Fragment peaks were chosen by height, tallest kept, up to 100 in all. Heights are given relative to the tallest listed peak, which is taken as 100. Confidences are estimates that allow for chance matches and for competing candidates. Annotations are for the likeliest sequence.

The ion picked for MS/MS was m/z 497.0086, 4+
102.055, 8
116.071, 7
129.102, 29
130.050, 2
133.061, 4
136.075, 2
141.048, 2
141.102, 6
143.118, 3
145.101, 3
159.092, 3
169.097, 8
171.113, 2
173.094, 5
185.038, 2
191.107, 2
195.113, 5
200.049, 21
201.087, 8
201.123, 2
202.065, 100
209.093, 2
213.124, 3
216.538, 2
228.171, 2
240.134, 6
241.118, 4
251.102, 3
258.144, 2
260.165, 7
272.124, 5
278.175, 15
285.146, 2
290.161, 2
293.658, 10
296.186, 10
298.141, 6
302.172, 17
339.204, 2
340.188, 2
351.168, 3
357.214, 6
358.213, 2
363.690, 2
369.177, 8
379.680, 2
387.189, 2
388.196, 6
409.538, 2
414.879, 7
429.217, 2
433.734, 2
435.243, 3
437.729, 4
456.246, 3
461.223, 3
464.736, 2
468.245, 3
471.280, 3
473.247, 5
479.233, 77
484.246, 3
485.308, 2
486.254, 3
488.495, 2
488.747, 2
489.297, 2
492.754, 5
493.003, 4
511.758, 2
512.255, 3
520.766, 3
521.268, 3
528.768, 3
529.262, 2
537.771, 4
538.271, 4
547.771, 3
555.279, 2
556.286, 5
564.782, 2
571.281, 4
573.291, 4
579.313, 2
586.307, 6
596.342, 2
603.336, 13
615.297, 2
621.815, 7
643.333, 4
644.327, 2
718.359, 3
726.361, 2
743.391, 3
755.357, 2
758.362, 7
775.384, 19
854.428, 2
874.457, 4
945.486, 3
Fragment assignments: Imm-E 102.055; y_1 133.061; Imm-W 159.092; b_2-H2O 240.134; b_2-NH3 241.118; b_2 258.144; internal AEA 272.124; y_4-NH3 2+ 293.658; internal EPA 298.141; y_4 2+ 302.172; b_3-H2O 339.204; b_3-NH3 340.188; y_5-NH3 2+ 351.168; b_3 357.214; b_6-NH3 2+ 363.690; internal PAEA 369.177; y_6-NH3 2+ 379.680; internal KEE 387.189; y_6 2+ 388.196; y_11 3+ 414.879; y_7-NH3 2+ 429.217; y_7 2+ 437.729; b_8 2+ 456.246; y_8-NH3 2+ 464.736; internal PAEAV 468.245; internal WRK 471.280; y_8 2+ 473.247; b_4 485.308; internal EVKE 486.254; precursor-NH3 4+ 492.754; precursor-NH3 4+ isotope 493.003; b_9-H2O 2+ 511.758; b_9-NH3 2+ 512.255; b_9 2+ 520.766; b_9 2+ isotope 521.268; y_9-H2O 2+ 528.768; y_9-NH3 2+ 529.262; y_9 2+ 537.771; y_9 2+ isotope 538.271; b_10-NH3 2+ 547.771; b_10 2+ 556.286; y_10-NH3 2+ 564.782; y_10 2+ 573.291; y_4-NH3 586.307; b_5-H2O 596.342; y_4 603.336; y_11 2+ 621.815; y_5 718.359; b_6-NH3 726.361; b_6 743.391; y_6-NH3 758.362; y_6 775.384; b_15-NH3 2+ 854.428; y_7 874.457; y_8 945.486
Candidates, best first: {"KEVKEEPAEAVGDWRKN": "confident, 99%"}
Mods: none
Elemental formula: C86H137N25O29
Precursor error: +2.0 ppm
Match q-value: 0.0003
From protein: Troponin I (B9VJM2)
Residues: 141-157
Order taken from the database: K1-E2, W14-K16

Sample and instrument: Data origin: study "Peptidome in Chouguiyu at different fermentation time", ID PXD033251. The analysed material came from Siniperca chuatsi. Sample conditions: material: fermented fish (Chouguiyu); treatment: spontaneous fermentation; time: 8 days fermentation; extract: peptide extract (0.01 M HCl, ethanol deproteinised). The peptides were analyzed without enzymatic digestion. Instrument and fragmentation method: Q Exactive HF, HCD.